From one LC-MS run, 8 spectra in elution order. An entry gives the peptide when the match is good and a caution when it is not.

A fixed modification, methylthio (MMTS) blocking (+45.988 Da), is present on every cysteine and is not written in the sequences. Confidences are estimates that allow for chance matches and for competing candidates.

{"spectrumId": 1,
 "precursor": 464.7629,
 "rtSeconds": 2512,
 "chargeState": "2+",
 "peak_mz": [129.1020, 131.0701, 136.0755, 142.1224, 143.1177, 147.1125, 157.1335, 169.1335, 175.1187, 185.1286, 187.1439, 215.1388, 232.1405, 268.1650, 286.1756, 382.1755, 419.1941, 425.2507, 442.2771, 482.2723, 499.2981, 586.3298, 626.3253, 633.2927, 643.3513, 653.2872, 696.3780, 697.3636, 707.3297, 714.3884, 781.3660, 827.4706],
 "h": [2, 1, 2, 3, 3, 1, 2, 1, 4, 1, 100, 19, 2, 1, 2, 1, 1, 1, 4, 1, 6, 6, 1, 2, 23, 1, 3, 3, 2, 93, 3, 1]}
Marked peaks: {"157.1335": "int IA-CO", "175.1187": "y1", "185.1286": "int IA", "187.1439": "a2", "215.1388": "b2", "232.1405": "y2", "268.1650": "b3-H2O", "286.1756": "b3", "425.2507": "y4-NH3", "442.2771": "y4", "482.2723": "y5-NH3", "499.2981": "y5", "586.3298": "y6", "626.3253": "y7-NH3", "643.3513": "y7", "696.3780": "y8-H2O", "697.3636": "y8-NH3", "714.3884": "y8", "827.4706": "y9"}
Best hit: TIAGSGPLGR, probability 0.99
Modifications: none; Elemental formula: C39H69N13O13; Matched intensity: 92%; Backbone bonds with an ion: 8 of 9; Measured neutral mass: 927.511 Da; Termini: one end was not made by the enzyme

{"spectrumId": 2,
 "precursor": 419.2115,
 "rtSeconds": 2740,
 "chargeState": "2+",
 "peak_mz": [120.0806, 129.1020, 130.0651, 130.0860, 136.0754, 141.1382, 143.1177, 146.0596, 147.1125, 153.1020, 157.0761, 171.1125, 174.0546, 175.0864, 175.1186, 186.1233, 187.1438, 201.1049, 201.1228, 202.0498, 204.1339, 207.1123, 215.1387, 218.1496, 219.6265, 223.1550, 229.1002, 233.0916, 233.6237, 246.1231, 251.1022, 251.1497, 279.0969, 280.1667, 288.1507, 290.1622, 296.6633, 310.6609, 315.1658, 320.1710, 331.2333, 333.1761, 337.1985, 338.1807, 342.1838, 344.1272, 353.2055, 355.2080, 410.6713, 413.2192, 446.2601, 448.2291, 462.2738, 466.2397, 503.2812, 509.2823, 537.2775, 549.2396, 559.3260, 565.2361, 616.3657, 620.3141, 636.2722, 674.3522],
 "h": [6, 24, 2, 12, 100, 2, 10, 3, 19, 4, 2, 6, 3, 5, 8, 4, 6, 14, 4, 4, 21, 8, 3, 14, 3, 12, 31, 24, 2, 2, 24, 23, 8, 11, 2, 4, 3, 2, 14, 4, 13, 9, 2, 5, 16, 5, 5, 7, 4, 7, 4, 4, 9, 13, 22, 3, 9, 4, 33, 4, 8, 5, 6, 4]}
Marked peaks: {"129.1020": "y1-H2O", "130.0860": "y1-NH3", "136.0754": "imm Y", "147.1125": "y1", "201.1228": "y2-NH3", "218.1496": "y2", "251.1022": "a2", "279.0969": "b2", "280.1667": "y5++", "331.2333": "y3", "342.1838": "int PMI", "344.1272": "int DPM", "413.2192": "int PMIA", "462.2738": "y4", "559.3260": "y5", "674.3522": "y6"}
Best hit: YDPMIAK, probability 0.99
Modifications: none; Elemental formula: C38H60N8O11S; Matched intensity: 46%; Backbone bonds with an ion: 6 of 6; Measured neutral mass: 836.408 Da; Termini: one end was not made by the enzyme

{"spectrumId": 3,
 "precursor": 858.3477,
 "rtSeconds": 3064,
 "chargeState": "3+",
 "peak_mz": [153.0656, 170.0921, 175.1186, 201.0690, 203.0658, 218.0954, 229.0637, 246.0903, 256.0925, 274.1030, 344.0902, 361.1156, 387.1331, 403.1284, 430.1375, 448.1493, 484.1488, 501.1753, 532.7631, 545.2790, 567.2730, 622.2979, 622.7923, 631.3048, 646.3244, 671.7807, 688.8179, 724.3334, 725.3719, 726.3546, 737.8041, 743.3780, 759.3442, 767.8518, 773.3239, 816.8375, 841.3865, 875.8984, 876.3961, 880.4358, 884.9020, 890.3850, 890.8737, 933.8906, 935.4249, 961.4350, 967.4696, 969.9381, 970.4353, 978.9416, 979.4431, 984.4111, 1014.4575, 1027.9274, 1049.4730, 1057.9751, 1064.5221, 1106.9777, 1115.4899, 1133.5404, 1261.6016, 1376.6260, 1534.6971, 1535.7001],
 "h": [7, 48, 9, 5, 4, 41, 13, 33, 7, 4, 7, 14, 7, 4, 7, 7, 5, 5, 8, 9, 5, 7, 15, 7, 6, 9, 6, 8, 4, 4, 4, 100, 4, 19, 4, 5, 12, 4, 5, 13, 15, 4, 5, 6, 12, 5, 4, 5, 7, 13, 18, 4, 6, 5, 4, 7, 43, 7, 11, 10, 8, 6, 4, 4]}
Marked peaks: {"175.1186": "y1", "203.0658": "int DS", "218.0954": "a2", "229.0637": "b2-NH3", "246.0903": "b2", "256.0925": "int DSA-H2O", "274.1030": "int DSA", "344.0902": "b3-NH3", "361.1156": "b3", "430.1375": "b4-H2O", "448.1493": "b4", "501.1753": "b5-H2O", "532.7631": "y10++", "545.2790": "y5", "567.2730": "y11-H3PO4++", "631.3048": "y12-H3PO4++", "646.3244": "y6", "671.7807": "y12-NH3++", "688.8179": "y13-H3PO4++", "724.3334": "y14-H3PO4++", "725.3719": "y7-H2O", "726.3546": "y7-NH3", "737.8041": "y13++", "743.3780": "y7", "767.8518": "y15-H3PO4++", "773.3239": "y14++", "816.8375": "y15++", "841.3865": "y16-H3PO4++", "880.4358": "y8", "884.9020": "y17-H3PO4++", "933.8906": "y17++", "935.4249": "y18-H3PO4++", "967.4696": "y9", "978.9416": "y19-H3PO4++", "979.4431": "y19-H3PO4++ M+1", "984.4111": "y18++", "1014.4575": "y20-H3PO4++", "1027.9274": "y19++", "1057.9751": "y21-H3PO4++", "1064.5221": "y10", "1115.4899": "y22-H3PO4++", "1133.5404": "y11-H3PO4", "1261.6016": "y12-H3PO4", "1376.6260": "y13-H3PO4", "1534.6971": "y15-H3PO4", "1535.7001": "y15-H3PO4 M+1"}
Best hit: NMDSASTSFSADQS[Phospho]PSHPTGNQAR, probability 0.99
Modifications: phosphorylation on S14; Elemental formula: C99H154N33O44PS; Matched intensity: 79%; Backbone bonds with an ion: 16 of 23; Measured neutral mass: 2572.021 Da

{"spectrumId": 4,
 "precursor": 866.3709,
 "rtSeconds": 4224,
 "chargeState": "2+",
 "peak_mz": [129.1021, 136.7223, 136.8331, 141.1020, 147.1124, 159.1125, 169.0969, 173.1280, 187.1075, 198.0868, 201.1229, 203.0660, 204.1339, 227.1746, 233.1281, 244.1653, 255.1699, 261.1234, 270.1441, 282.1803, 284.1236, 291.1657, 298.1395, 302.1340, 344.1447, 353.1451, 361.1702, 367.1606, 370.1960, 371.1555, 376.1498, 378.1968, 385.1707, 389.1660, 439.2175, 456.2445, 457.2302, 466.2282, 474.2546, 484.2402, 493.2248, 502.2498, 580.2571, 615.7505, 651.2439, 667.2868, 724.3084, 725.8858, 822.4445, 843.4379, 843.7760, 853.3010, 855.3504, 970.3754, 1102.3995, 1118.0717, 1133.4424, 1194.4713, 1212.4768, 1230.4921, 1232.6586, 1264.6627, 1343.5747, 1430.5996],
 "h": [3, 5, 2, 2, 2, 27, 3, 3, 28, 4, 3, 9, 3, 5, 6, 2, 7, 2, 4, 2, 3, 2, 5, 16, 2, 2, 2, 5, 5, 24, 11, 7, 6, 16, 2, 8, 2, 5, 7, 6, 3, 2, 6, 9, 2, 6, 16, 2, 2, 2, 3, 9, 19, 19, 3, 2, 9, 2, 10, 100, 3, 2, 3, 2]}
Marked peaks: {"129.1021": "y1-H2O", "147.1124": "y1", "159.1125": "a2", "169.0969": "b2-H2O", "173.1280": "int SL-CO", "187.1075": "b2", "201.1229": "int SL", "203.0660": "int DS", "204.1339": "y2", "233.1281": "int PY-CO", "261.1234": "int PY", "284.1236": "b3-H2O", "291.1657": "y3", "302.1340": "b3", "361.1702": "y4-NH3", "371.1555": "b4-H2O", "376.1498": "int PYD", "378.1968": "y4", "389.1660": "b4", "474.2546": "a5", "484.2402": "b5-H2O", "493.2248": "y5", "502.2498": "b5", "580.2571": "y6", "615.7505": "y12++", "651.2439": "int PYDMGS", "667.2868": "y7", "724.3084": "y8", "855.3504": "y9", "970.3754": "y10", "1133.4424": "y11", "1212.4768": "y12-H2O", "1230.4921": "y12", "1343.5747": "y13", "1430.5996": "y14"}
Best hit: SVDSLPYDMGSSDSSGK, probability 0.99
Modifications: none; Elemental formula: C70H110N18O31S; Matched intensity: 79%; Backbone bonds with an ion: 15 of 16; Measured neutral mass: 1730.727 Da; Termini: one end was not made by the enzyme

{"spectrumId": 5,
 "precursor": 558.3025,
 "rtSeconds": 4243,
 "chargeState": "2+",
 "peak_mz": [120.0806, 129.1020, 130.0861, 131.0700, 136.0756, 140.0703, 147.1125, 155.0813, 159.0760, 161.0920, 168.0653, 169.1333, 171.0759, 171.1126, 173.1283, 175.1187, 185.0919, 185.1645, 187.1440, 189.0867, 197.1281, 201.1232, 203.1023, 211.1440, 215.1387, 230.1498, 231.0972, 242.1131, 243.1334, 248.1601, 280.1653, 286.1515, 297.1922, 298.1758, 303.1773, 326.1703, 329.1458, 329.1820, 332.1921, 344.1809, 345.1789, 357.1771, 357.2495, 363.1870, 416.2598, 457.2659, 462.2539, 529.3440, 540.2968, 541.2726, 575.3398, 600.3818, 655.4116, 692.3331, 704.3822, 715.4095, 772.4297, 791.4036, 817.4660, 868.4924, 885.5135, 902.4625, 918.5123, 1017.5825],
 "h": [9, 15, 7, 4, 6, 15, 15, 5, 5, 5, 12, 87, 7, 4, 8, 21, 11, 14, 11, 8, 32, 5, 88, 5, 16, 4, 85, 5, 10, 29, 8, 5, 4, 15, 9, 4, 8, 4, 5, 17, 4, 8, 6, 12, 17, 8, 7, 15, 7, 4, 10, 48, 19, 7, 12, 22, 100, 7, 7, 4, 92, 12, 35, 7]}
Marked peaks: {"171.1126": "int LG", "175.1187": "y1", "203.1023": "a2", "215.1387": "int EL-CO", "231.0972": "b2", "243.1334": "int EL", "286.1515": "y2-NH3", "303.1773": "y2", "326.1703": "b3-H2O", "344.1809": "b3", "357.1771": "int LGDA", "416.2598": "y3", "529.3440": "y4", "600.3818": "y5", "715.4095": "y6", "772.4297": "y7", "868.4924": "y8-NH3", "885.5135": "y8"}
Best hit: TELGDAILQR, probability 0.99
Modifications: none; Elemental formula: C47H82N14O17; Matched intensity: 52%; Backbone bonds with an ion: 8 of 9; Measured neutral mass: 1114.590 Da; Termini: one end was not made by the enzyme

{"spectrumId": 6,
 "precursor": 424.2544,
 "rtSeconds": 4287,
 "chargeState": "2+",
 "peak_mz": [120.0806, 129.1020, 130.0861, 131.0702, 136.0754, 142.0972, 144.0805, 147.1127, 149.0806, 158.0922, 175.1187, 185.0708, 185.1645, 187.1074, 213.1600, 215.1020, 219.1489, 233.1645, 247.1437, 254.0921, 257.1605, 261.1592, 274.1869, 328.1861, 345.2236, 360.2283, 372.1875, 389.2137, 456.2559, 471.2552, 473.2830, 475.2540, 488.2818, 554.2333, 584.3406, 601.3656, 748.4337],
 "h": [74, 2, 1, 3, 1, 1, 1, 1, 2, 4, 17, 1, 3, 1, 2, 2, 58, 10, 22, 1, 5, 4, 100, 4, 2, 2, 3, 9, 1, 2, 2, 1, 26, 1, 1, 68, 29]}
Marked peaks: {"120.0806": "imm F", "158.0922": "y1-NH3", "175.1187": "y1", "185.1645": "int IV-CO", "187.1074": "int VD-CO", "213.1600": "int IV", "215.1020": "int VD", "219.1489": "a2", "233.1645": "int FI-CO", "247.1437": "b2", "257.1605": "y2-NH3", "261.1592": "int FI", "274.1869": "y2", "328.1861": "int IVD", "360.2283": "b3", "372.1875": "y3-NH3", "389.2137": "y3", "471.2552": "y4-NH3", "475.2540": "int FIVD", "488.2818": "y4", "584.3406": "y5-NH3", "601.3656": "y5", "748.4337": "y6"}
Best hit: VFIVDVR, probability 0.99
Modifications: none; Elemental formula: C40H66N10O10; Matched intensity: 95%; Backbone bonds with an ion: 6 of 6; Measured neutral mass: 846.494 Da; Termini: one end was not made by the enzyme

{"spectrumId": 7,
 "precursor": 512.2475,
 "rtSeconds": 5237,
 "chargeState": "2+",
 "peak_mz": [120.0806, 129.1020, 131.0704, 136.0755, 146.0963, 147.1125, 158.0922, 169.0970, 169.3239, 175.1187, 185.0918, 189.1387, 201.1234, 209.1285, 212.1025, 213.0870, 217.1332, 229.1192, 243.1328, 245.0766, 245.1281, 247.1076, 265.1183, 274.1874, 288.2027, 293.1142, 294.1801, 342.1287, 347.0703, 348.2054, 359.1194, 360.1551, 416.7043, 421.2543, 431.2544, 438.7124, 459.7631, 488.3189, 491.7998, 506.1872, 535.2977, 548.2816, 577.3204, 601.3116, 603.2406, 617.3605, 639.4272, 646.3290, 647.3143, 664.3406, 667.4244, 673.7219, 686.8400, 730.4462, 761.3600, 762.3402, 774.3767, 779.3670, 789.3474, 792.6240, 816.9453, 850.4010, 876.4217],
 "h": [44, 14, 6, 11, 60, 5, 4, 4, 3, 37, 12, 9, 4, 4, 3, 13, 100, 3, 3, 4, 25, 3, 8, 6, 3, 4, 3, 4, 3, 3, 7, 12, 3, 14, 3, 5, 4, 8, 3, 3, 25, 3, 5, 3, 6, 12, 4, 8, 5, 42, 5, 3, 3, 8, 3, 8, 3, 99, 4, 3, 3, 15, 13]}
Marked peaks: {"120.0806": "imm F", "146.0963": "a1", "158.0922": "y1-NH3", "175.1187": "y1", "217.1332": "a2", "245.0766": "int DE", "245.1281": "b2", "274.1874": "y2", "359.1194": "int DEN", "360.1551": "b3", "416.7043": "y7-H2O++", "421.2543": "y3", "506.1872": "int DENF", "535.2977": "y4", "603.2406": "b5", "646.3290": "y5-H2O", "647.3143": "y5-NH3", "664.3406": "y5", "761.3600": "y6-H2O", "762.3402": "y6-NH3", "779.3670": "y6", "850.4010": "y7"}
Best hit: [Delta:H(2)C(2)]-FADENFVR, probability 0.75; alternatively something else, probability 0.25
Measured neutral mass: 1022.480 Da

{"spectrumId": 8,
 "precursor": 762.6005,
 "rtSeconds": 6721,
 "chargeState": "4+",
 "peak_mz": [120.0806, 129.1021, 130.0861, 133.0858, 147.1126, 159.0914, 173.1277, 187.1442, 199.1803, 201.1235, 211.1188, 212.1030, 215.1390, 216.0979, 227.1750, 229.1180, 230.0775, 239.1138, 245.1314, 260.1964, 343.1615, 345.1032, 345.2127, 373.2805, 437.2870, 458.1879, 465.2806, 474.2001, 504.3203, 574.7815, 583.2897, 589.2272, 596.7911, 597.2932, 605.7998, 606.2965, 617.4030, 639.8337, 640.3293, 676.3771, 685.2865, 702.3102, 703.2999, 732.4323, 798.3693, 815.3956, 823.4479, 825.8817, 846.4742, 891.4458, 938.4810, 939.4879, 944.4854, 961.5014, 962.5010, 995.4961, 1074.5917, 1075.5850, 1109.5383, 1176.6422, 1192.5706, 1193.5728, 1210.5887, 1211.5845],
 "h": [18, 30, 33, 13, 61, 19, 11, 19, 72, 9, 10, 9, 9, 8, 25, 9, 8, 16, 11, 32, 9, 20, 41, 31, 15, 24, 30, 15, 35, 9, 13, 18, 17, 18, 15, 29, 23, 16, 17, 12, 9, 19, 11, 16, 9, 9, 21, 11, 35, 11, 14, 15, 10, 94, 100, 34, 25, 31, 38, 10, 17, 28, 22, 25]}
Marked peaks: nothing assigned
Best hit: not identified
Measured neutral mass: 3046.373 Da

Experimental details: The sample was taken from Marchantia polymorpha. Cleavage enzyme: trypsin. MS/MS on Orbitrap Exploris 480, fragmentation by HCD.